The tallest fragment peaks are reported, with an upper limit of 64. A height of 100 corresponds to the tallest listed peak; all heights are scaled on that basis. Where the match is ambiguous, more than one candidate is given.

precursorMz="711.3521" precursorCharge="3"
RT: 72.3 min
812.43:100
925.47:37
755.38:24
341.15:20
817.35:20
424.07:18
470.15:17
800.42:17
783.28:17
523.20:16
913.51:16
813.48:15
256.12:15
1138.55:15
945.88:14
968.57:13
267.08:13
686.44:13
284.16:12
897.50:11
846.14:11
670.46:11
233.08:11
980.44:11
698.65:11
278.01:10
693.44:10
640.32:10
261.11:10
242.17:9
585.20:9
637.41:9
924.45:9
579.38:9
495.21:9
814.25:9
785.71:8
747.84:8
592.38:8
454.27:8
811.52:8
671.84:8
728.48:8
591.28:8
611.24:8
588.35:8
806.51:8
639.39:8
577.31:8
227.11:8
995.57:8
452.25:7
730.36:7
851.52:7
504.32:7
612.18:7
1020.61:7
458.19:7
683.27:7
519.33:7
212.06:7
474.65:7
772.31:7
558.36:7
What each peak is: y8 at 812.43, y9 at 925.47, y7 at 755.38, y3 at 341.15, b6 at 817.35, y4 at 470.15, y8 iso1 at 813.48, a2 at 267.08, b7 at 980.44, y5 at 585.20, y4-H2O at 452.25, y10-H2O at 1020.61, y2 at 212.06
Best hit: FFPYYVYNIIGGLDEEGK(+8) 0.99
Molecular formula: C97[13C]6H142N18[15N]2O29
Theoretical neutral mass: 2131.0394 Da
Backbone bonds with an ion: 9 of 17
Taxon: Homo sapiens
Observed mass: 2131.034 Da
Residues the ladder does not order: F1-V6, N8-I9, G12-L13, G17-K18

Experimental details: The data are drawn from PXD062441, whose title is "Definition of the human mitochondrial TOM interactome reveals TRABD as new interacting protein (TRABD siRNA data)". Species: Homo sapiens. Proteins were subjected to digestion with trypsin. Recorded with HCD fragmentation (instrument: Orbitrap Ascend). MS2 resolution: low (0.5 m/z tolerance).